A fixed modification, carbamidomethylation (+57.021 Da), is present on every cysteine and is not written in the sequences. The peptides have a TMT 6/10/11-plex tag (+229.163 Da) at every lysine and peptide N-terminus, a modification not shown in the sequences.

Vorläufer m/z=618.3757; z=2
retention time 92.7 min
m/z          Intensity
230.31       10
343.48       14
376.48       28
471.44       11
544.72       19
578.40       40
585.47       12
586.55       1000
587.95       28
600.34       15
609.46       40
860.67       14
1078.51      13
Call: AGLLM(+15.99)EK
ID confidence: favoured
Other possibilities: ISVAEMK - outside chance
Peaks accounted for (best match): 609.46 (prec-H2O^2), 376.48 (y1), 471.44 (b3)

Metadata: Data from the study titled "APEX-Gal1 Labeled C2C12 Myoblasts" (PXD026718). The material is from Mus musculus. Conditions of this sample: strain: C2C12; material: myoblast cells; treatment: APEX-galectin-1 proximity labeling; extract: streptavidin enrichment of biotinylated proteins. The digesting enzyme was trypsin. Instrument and fragmentation method: Orbitrap Fusion, CID. Fragments were measured at unit resolution, so match them within 0.5 m/z.